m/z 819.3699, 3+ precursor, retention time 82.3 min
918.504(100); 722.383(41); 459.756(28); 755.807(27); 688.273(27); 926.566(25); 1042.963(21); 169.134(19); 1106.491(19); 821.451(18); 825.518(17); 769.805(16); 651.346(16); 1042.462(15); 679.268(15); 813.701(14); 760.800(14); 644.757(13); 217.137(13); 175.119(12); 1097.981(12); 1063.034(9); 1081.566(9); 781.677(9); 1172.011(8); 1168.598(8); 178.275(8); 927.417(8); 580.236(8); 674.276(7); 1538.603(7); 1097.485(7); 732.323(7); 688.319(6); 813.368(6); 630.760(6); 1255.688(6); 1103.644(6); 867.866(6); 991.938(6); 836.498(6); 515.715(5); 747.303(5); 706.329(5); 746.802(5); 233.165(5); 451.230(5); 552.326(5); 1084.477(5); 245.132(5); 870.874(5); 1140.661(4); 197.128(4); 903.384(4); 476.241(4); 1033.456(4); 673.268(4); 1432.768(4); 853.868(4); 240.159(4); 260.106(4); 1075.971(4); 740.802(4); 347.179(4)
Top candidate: LMQTEIFEEESYPVASLFER, carrying a calcium ion in place of two protons (+37.947 Da) at an undetermined site, high
Measured neutral mass: 2455.088 Da
Annotation: int PV-CO (169.134); y1 (175.119); int PV (197.128); a2 (217.137); b2 (245.132); int MQ (260.106); y3 (451.230); y8++ (459.756); y5 (651.346); y6 (722.383); y19+++ (781.677); parent-H2O+++ (813.368); parent-NH3+++ (813.701); y7 (821.451); y14++ (870.874); y8 (918.504); y15++ (927.417); y16++ (991.938); y17-H2O++ (1033.456); y17++ (1042.462); y17++ isotope (1042.963); y9 (1081.566); y18-H2O++ (1097.485); y18-NH3++ (1097.981); y18++ (1106.491); y10 (1168.598); y19++ (1172.011); b12 (1538.603)

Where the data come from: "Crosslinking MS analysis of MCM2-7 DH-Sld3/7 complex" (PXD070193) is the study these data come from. The origin of the sample is Saccharomyces cerevisiae. Digestion: trypsin. Acquisition instrument: Orbitrap Fusion Lumos.